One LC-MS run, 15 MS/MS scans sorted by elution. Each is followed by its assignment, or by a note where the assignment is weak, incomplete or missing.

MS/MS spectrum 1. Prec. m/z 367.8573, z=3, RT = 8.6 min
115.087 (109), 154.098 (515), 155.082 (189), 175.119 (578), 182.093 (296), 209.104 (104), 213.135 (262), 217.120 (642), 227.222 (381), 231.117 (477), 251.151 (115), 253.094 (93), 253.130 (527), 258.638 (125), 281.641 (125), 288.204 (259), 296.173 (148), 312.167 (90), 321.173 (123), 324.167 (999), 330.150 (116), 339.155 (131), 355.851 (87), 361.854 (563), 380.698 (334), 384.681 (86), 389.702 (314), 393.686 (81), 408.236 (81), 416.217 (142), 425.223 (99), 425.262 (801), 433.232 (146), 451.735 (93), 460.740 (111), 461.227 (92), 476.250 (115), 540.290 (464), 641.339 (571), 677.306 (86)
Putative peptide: no confident match

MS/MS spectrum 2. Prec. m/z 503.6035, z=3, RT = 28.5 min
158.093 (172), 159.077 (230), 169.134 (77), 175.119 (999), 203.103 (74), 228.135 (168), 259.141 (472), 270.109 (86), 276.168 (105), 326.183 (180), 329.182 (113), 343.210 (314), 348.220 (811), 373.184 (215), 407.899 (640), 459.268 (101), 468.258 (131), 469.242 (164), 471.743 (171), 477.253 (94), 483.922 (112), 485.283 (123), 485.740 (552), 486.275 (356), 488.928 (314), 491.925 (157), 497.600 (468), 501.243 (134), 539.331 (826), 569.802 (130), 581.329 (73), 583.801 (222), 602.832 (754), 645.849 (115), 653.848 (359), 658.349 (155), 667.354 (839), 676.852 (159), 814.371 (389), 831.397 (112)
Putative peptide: GTEGRPTDRPVPAR
Probability: 0.90
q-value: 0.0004; Termini: one end was not made by the enzyme; Order not fixed by the main ion series: G1-T2, G4-R5, P6-D8, P10-V11, P12-A13
Peak assignments: 158.093: y(1)-NH3; 159.077: b(2); 175.119: y(1); 270.109: b(3)-H2O; 326.183: y(3)-NH3; 343.210: y(3); 348.220: y(6)²⁺; 373.184: internal-TDR; 407.899: y(11)³⁺; 468.258: internal-DRPV; 485.740: b(9)²⁺; 497.600: p-H2O³⁺; 501.243: b(5); 539.331: y(5); 583.801: b(11)²⁺; 602.832: y(11)-NH3²⁺; 667.354: y(12)-NH3²⁺; 814.371: b(8)

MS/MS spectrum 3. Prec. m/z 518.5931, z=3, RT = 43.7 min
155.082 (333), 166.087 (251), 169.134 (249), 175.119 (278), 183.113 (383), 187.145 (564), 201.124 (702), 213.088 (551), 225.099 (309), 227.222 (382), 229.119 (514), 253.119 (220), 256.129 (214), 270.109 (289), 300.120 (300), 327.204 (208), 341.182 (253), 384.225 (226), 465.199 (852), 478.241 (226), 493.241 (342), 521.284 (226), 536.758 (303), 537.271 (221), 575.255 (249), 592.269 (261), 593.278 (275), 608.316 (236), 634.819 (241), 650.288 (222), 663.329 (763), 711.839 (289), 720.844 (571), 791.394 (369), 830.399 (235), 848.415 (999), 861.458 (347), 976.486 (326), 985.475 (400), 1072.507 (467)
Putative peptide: IDGPVSHGPTKPDSF
Probability: 0.99
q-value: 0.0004; Termini: one end was not made by the enzyme; Order not fixed by the main ion series: P4-V5, P9-K11, P12-D13
Peak assignments: 155.082: internal-GP; 166.087: y(1); 201.124: a(2); 213.088: internal-PD; 225.099: internal-SH; 229.119: b(2); 253.119: y(2); 256.129: internal-GPT; 270.109: internal-DGP; 300.120: internal-PDS; 327.204: internal-PTK; 341.182: internal-KPD; 384.225: internal-GPTK; 465.199: y(4); 478.241: internal-PVSHG; 493.241: y(9)²⁺; 536.758: y(10)²⁺; 634.819: y(12)²⁺; 663.329: y(13)²⁺; 711.839: y(14)-H2O²⁺; 720.844: y(14)²⁺; 791.394: y(7); 830.399: y(8)-H2O; 848.415: y(8); 985.475: y(9); 1072.507: y(10)

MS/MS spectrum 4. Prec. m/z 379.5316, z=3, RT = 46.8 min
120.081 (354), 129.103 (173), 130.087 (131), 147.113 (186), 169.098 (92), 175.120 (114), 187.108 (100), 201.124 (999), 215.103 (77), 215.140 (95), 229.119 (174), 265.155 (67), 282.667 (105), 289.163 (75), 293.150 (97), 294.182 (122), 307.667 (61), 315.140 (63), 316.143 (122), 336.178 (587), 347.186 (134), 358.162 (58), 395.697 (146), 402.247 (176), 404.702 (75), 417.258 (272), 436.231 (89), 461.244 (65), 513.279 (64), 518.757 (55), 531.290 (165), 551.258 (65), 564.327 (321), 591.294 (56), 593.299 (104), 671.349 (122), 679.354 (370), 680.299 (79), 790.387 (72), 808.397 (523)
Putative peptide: VDIEDFGGRK with an M+1 precursor
Probability: 0.99
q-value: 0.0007; Order not fixed by the main ion series: G7-R9
Peak assignments: 120.081: imm F; 129.103: y(1)-H2O; 130.087: y(1)-NH3; 147.113: y(1); 187.108: a(2); 201.124: internal-DI-CO; 215.103: b(2); 229.119: internal-DI; 282.667: y(5)²⁺; 358.162: internal-DIE; 395.697: y(7)-H2O²⁺; 404.702: y(7)²⁺; 417.258: y(4); 461.244: y(8)²⁺; 518.757: y(9)²⁺; 564.327: y(5); 679.354: y(6); 790.387: y(7)-H2O; 808.397: y(7)

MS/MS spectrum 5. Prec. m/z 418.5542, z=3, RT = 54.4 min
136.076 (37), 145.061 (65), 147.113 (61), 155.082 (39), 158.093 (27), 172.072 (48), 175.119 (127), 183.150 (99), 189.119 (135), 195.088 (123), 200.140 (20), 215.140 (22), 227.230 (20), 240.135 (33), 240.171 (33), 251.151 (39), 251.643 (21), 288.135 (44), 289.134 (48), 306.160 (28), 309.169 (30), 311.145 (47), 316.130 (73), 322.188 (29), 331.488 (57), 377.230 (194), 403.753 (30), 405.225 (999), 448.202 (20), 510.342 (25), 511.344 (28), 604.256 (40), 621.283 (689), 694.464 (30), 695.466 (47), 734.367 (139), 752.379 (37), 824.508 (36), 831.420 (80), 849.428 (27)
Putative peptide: HGPIPLST[Dehydrated]YMR
Probability: 0.55
Also possible: HGPIPLS[Dehydrated]TYMR 0.30
Peak assignments (best match): 136.076: imm Y; 155.082: internal-GP; 158.093: y(1)-NH3; 175.119: y(1); 195.088: b(2); 251.643: b(5)²⁺; 289.134: y(2)-NH3; 306.160: y(2); 311.145: y(5)-H2O²⁺; 377.230: a(4); 405.225: b(4); 621.283: y(5)-H2O; 734.367: y(6)-H2O; 752.379: y(6); 831.420: y(7)-H2O; 849.428: y(7)

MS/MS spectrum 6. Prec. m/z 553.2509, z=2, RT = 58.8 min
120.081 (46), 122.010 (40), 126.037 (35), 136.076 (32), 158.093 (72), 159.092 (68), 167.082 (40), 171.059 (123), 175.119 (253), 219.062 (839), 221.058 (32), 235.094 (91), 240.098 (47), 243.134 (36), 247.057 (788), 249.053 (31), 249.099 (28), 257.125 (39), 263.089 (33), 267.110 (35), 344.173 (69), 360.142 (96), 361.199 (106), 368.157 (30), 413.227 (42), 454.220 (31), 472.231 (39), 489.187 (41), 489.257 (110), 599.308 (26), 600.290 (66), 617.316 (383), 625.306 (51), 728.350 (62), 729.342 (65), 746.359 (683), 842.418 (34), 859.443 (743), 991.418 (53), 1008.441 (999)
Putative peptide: PC[+45.9877]IEQQWR
Probability: 0.90
Peak assignments: 158.093: y(1)-NH3; 159.092: imm W; 175.119: y(1); 219.062: a(2); 235.094: internal-C[+45.9877]I-CO; 243.134: internal-IE; 247.057: b(2); 257.125: internal-QQ; 263.089: internal-C[+45.9877]I; 344.173: y(2)-NH3; 360.142: b(3); 361.199: y(2); 472.231: y(3)-NH3; 489.187: b(4); 489.257: y(3); 599.308: y(4)-H2O; 600.290: y(4)-NH3; 617.316: y(4); 728.350: y(5)-H2O; 746.359: y(5); 842.418: y(6)-NH3; 859.443: y(6); 991.418: y(7)-NH3; 1008.441: y(7)

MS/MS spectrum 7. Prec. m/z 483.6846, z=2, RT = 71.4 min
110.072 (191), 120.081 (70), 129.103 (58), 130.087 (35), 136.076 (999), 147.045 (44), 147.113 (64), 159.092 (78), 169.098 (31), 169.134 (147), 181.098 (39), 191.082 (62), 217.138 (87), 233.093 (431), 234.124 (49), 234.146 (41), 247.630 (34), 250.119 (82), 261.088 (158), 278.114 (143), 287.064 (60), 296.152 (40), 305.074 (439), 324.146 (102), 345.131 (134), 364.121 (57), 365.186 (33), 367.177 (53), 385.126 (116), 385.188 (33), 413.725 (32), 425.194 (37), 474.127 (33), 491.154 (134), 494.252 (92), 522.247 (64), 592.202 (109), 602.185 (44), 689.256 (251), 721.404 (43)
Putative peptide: YNPTWHC[+45.9877]
Probability: 0.75
Peak assignments: 110.072: imm H; 136.076: imm Y; 159.092: imm W; 250.119: a(2); 261.088: b(2)-NH3; 278.114: b(2); 287.064: y(2)-H2O; 296.152: internal-WH-CO; 305.074: y(2); 324.146: internal-WH; 345.131: y(5)²⁺; 367.177: internal-PTW-H2O; 385.188: internal-PTW; 425.194: internal-TWH; 491.154: y(3); 522.247: internal-PTWH; 592.202: y(4); 689.256: y(5)

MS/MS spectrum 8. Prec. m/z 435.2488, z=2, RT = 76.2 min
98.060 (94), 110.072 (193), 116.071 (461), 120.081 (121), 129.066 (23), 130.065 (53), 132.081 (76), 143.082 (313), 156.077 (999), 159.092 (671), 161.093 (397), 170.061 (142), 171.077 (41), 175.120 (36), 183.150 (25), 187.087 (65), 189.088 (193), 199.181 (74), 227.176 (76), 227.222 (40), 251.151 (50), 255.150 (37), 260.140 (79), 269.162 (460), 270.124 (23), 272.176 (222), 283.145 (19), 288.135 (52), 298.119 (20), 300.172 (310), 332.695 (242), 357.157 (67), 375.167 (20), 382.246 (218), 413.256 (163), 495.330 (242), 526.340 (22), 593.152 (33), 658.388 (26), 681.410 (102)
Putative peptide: STWIIIH
Probability: 0.99
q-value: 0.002; Termini: one end was not made by the enzyme; Order not fixed by the main ion series: S1-T2
Peak assignments: 110.072: imm H; 156.077: y(1); 159.092: imm W; 161.093: a(2); 171.077: b(2)-H2O; 189.088: b(2); 199.181: internal-II-CO; 227.176: internal-II; 251.151: y(2)-H2O; 260.140: internal-TW-CO; 269.162: y(2); 270.124: internal-TW-H2O; 272.176: internal-WI-CO; 288.135: internal-TW; 300.172: internal-WI; 357.157: b(3)-H2O; 375.167: b(3); 382.246: y(3); 413.256: internal-WII; 495.330: y(4); 526.340: internal-WIII; 681.410: y(5)

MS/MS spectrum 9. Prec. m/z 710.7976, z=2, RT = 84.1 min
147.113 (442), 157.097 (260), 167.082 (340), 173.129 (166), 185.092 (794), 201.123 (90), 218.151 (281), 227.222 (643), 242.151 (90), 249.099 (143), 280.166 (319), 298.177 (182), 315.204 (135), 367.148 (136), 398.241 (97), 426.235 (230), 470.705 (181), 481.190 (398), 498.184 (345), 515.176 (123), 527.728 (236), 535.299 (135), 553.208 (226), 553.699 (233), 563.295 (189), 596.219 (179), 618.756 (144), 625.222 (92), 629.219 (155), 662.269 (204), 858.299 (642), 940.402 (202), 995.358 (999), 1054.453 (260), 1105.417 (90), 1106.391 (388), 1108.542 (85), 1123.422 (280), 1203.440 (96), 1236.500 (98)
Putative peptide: PSIQHC[+45.9877]LDNC[+45.9877]AK
Probability: 0.90
Peak assignments: 147.113: y(1); 157.097: a(2); 167.082: b(2)-H2O; 185.092: b(2); 201.123: y(2)-NH3; 218.151: y(2); 242.151: internal-IQ; 280.166: b(3)-H2O; 298.177: b(3); 367.148: y(3); 398.241: a(4); 426.235: b(4); 470.705: b(8)²⁺; 481.190: y(4); 498.184: y(8)²⁺; 515.176: internal-HC[+45.9877]LD; 527.728: b(9)²⁺; 535.299: a(5); 553.208: y(9)-H2O²⁺; 553.699: y(9)-NH3²⁺; 563.295: b(5); 596.219: y(5); 618.756: y(10)²⁺; 662.269: y(11)²⁺; 858.299: y(7); 940.402: b(8); 995.358: y(8); 1054.453: b(9); 1105.417: y(9)-H2O; 1106.391: y(9)-NH3; 1123.422: y(9); 1203.440: b(10); 1236.500: y(10)

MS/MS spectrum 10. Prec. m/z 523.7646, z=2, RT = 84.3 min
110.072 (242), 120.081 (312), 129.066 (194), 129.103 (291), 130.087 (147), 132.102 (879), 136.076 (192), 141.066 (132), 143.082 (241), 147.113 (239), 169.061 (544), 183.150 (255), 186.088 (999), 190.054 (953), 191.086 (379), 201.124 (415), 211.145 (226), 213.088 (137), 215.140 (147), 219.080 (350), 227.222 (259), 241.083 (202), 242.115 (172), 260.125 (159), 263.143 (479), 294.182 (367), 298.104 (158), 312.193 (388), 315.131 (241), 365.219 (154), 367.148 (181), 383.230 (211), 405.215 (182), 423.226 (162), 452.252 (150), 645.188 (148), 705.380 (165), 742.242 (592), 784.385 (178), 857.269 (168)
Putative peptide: GQEPLTASML
Probability: 0.70
Peak assignments: 132.102: y(1); 169.061: b(2)-NH3; 186.088: b(2); 242.115: internal-TAS-H2O; 260.125: internal-TAS; 263.143: y(2); 294.182: internal-PLT-H2O; 298.104: b(3)-NH3; 312.193: internal-PLT; 315.131: b(3); 383.230: internal-PLTA; 784.385: b(8)

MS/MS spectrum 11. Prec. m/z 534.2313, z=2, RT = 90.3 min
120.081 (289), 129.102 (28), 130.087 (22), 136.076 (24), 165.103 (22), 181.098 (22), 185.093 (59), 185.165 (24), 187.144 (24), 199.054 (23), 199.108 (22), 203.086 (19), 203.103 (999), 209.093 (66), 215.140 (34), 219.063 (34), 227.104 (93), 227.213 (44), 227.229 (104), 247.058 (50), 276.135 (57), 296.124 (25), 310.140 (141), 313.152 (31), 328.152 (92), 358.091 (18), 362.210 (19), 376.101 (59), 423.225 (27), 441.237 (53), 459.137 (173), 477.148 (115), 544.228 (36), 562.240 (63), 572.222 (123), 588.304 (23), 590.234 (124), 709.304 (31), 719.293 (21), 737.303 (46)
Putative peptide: C[+45.9877]PETLFQPS
Probability: 0.90
Peak assignments: 120.081: imm F; 185.093: y(2)-H2O; 187.144: internal-TL-CO; 199.108: internal-PE-CO; 203.103: y(2); 209.093: internal-PE-H2O; 215.140: internal-TL; 219.063: a(2); 227.104: internal-PE; 247.058: b(2); 276.135: internal-FQ; 310.140: internal-PET-H2O; 313.152: y(3)-H2O; 328.152: internal-PET; 358.091: b(3)-H2O; 362.210: internal-TLF; 376.101: b(3); 441.237: internal-PETL; 459.137: b(4)-H2O; 477.148: b(4); 562.240: a(5); 572.222: b(5)-H2O; 588.304: internal-PETLF; 590.234: b(5); 709.304: a(6); 719.293: b(6)-H2O; 737.303: b(6)

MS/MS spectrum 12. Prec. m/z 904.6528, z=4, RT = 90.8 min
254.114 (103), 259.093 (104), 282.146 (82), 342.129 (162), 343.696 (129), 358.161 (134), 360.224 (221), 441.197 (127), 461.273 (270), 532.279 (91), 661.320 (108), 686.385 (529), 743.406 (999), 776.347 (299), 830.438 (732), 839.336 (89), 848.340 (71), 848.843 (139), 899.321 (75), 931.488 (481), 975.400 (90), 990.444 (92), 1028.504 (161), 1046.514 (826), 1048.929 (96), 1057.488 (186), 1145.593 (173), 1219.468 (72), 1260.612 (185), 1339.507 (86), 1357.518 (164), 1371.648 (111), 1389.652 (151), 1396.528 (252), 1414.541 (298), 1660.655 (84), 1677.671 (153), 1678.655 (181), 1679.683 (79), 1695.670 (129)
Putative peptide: EETVN[Deamidated]SHNSQDDGPPSPSSFLEDVDTSGPQTGGVK
Probability: 0.35
Also possible: EETVNSHN[Deamidated]SQDDGPPSPSSFLEDVDTSGPQTGGVK 0.30; EETVNSHNSQ[Deamidated]DDGPPSPSSFLEDVDTSGPQTGGVK 0.20
Peak assignments (best match): 259.093: b(2); 282.146: internal-PPS; 342.129: b(3)-H2O; 343.696: y(7)²⁺; 358.161: internal-LED; 360.224: y(4); 441.197: b(4)-H2O; 461.273: y(5); 532.279: internal-PSSFL; 661.320: internal-PSSFLE; 686.385: y(7); 743.406: y(8); 830.438: y(9); 839.336: b(16)-H2O²⁺; 848.340: b(16)²⁺; 848.843: b(16)²⁺ 13C; 931.488: y(10); 1028.504: y(11)-H2O; 1046.514: y(11); 1048.929: b(20)-NH3²⁺; 1260.612: y(13); 1339.507: b(12)-H2O; 1357.518: b(12); 1371.648: y(14)-H2O; 1389.652: y(14); 1396.528: b(13)-H2O; 1414.541: b(13); 1677.671: b(16)-H2O; 1678.655: b(16)-NH3; 1695.670: b(16)

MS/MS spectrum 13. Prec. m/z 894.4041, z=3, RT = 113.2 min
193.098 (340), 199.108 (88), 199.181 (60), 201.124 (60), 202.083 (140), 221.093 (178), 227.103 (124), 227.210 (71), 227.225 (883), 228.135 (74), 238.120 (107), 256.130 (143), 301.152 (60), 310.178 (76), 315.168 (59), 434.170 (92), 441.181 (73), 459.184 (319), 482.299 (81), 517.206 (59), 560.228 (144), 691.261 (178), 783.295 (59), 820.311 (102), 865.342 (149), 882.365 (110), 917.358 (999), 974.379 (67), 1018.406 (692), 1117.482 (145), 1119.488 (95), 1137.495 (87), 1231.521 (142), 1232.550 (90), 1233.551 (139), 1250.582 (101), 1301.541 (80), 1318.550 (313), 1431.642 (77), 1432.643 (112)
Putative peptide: GYEN[+0.9840]GNFVGPTIISNVTPEMTC[+45.9877]YK
Probability: 0.75
Also possible: GYENGN[+0.9840]FVGPTIISNVTPEMTC[+45.9877]YK 0.10
Peak assignments (best match): 193.098: a(2); 199.108: internal-PT; 201.124: internal-IS; 202.083: internal-SN; 221.093: b(2); 227.103: internal-PE; 238.120: internal-GPT-H2O; 256.130: internal-GPT; 301.152: internal-SNV; 310.178: y(2); 315.168: internal-ISN; 434.170: internal-N[+0.9840]GNF; 459.184: y(7)²⁺; 560.228: y(4); 691.261: y(5); 783.295: b(7); 820.311: y(6); 865.342: b(8)-NH3; 882.365: b(8); 917.358: y(7); 1018.406: y(8); 1117.482: y(9); 1119.488: b(11)-H2O; 1137.495: b(11); 1231.521: y(10); 1232.550: b(12)-H2O; 1233.551: b(12)-NH3; 1250.582: b(12); 1301.541: y(11)-NH3; 1318.550: y(11); 1431.642: y(12); 1432.643: y(12) 13C

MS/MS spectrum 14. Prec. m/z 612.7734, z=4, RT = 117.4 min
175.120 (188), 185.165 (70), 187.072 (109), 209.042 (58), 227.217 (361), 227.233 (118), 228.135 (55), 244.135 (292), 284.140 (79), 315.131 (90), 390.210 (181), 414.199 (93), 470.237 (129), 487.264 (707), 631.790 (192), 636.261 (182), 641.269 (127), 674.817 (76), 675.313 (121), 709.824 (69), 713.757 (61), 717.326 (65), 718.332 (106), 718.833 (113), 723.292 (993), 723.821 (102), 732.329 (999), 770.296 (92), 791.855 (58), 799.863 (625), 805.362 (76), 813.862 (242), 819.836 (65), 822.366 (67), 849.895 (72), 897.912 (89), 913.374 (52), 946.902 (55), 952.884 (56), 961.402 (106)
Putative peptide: DAQVIPWVISDSNYVSC[Methylthio]PSQR plus a calcium ion in place of two protons (+37.947 Da), site not determined
Probability: 0.40
Peak assignments: 175.120: y(1); 187.072: b(2); 228.135: internal-QV; 244.135: y(4)²⁺; 284.140: internal-PW; 315.131: b(3); 390.210: y(3); 414.199: b(4); 470.237: y(4)-NH3; 487.264: y(4); 636.261: y(5); 713.757: y(12)²⁺; 723.292: y(6); 770.296: y(13)²⁺; 819.836: y(14)²⁺; 822.366: y(7); 952.884: y(16)-NH3²⁺; 961.402: y(16)²⁺

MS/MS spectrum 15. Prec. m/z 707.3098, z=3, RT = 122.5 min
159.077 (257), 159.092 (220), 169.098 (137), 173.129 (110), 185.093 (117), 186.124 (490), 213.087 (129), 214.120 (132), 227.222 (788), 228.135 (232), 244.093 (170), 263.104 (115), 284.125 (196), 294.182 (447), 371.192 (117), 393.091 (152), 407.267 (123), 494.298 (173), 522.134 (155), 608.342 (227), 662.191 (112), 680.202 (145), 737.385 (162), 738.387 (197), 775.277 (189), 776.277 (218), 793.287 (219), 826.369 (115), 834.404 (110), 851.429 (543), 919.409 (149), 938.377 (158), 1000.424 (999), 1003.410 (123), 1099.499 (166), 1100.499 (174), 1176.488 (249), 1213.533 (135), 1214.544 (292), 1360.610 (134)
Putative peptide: GTC[+45.9877]DQELINVC[+45.9877]NENSLFK with an M+1 precursor
Probability: 0.90
Peak assignments: 159.077: b(2); 186.124: internal-NV-CO; 214.120: internal-NV; 228.135: internal-IN; 244.093: internal-DQ; 294.182: y(2); 371.192: internal-QEL; 393.091: internal-C[+45.9877]DQ; 407.267: y(3); 494.298: y(4); 522.134: internal-C[+45.9877]DQE; 608.342: y(5); 662.191: b(6)-H2O; 680.202: b(6); 737.385: y(6); 738.387: y(6) 13C; 775.277: b(7)-H2O; 776.277: b(7)-H2O 13C; 793.287: b(7); 834.404: y(7)-NH3; 851.429: y(7); 1000.424: y(8); 1099.499: y(9); 1100.499: y(9) 13C; 1213.533: y(10); 1214.544: y(10) 13C

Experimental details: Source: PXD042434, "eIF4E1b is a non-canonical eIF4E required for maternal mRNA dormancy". The sample was sourced from Danio rerio. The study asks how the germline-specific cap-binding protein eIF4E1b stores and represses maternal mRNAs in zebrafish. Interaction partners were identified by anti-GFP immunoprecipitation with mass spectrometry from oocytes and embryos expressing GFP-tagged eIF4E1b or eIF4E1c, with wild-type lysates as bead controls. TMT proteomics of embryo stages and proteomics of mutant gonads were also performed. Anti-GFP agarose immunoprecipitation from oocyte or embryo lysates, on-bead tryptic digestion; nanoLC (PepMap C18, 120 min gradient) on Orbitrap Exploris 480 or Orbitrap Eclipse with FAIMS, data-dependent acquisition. Proteins were digested with trypsin. MS2 fragmentation method: HCD.